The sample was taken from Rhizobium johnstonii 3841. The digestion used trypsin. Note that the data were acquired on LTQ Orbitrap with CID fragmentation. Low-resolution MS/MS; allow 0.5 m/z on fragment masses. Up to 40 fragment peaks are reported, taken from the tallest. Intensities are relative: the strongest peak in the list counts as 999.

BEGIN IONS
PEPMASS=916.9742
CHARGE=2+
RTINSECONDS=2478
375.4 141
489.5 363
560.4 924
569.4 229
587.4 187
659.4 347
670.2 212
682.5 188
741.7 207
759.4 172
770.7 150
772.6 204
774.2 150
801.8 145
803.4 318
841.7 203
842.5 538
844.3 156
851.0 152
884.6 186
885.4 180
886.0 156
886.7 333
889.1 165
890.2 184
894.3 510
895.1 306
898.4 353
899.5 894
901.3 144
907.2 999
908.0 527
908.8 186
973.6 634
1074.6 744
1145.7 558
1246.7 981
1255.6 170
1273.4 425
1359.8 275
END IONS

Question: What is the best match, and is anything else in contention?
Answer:
  AGGAGC(+57.02)ITATSNLVANSLR, very strong

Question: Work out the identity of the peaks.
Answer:
y3 375.4
y4 489.5
y5 560.4
b7-18 569.4
b7 587.4
y6 659.4
b8-18 670.2
b9 759.4
y7 772.6
b10-18 842.5
y8 886.7
y9 973.6
y10 1074.6
y11 1145.7
y12 1246.7
b14-18 1255.6
y13 1359.8